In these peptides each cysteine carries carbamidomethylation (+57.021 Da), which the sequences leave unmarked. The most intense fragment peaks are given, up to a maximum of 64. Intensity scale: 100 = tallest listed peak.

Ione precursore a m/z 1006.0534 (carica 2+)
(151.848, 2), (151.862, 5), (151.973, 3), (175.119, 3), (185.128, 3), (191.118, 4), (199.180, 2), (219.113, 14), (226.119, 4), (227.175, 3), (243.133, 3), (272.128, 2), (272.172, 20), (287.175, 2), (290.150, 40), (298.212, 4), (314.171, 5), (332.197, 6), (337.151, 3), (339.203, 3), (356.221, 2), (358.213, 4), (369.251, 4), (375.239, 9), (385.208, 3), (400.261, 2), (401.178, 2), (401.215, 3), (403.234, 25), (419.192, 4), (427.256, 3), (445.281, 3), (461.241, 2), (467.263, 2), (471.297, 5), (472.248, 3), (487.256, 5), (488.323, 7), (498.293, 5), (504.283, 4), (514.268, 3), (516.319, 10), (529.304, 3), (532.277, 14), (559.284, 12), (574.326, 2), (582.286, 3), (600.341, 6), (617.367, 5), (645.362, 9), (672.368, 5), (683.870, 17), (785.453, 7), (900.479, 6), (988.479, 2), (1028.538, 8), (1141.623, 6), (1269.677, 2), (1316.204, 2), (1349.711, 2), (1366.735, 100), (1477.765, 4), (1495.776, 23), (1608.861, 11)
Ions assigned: [(175.12, "y1"), (185.13, "int. AL"), (191.12, "a2"), (199.18, "int. LL-CO"), (219.11, "b2"), (226.12, "int. PQ"), (227.18, "int. LL"), (243.13, "int. LE"), (272.17, "y2"), (290.15, "b3"), (298.21, "int. ALL"), (332.20, "int. FAL"), (339.20, "int. PQL"), (356.22, "int. LLE"), (375.24, "a4"), (401.22, "y3"), (403.23, "b4"), (427.26, "int. ALLE"), (445.28, "int. FALL"), (467.26, "int. PQLQ"), (472.25, "y4"), (488.32, "a5"), (516.32, "b5"), (559.28, "y5"), (582.29, "int. PQLQD"), (617.37, "a6"), (645.36, "b6"), (672.37, "y6"), (683.87, "y12(2+)"), (785.45, "y7"), (900.48, "y8"), (1028.54, "y9"), (1141.62, "y10"), (1269.68, "y11"), (1349.71, "y12-NH3"), (1366.74, "y12"), (1477.77, "y13-H2O"), (1495.78, "y13"), (1608.86, "y14")]
Leading candidate: AFALLEPQLQDLLSAEPR
Estimated confidence: 90%
Also possible: none
Modifications: none
Calculated mass: 2010.0786 Da
Precursor error: +6.8 ppm
Measured neutral mass: 2010.092 Da
Residues the ladder does not order: A1-F2

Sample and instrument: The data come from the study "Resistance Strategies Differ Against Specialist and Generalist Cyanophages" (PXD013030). The protease used was trypsin. The peptide ions were fragmented by HCD; the mass spectrometer was Q Exactive.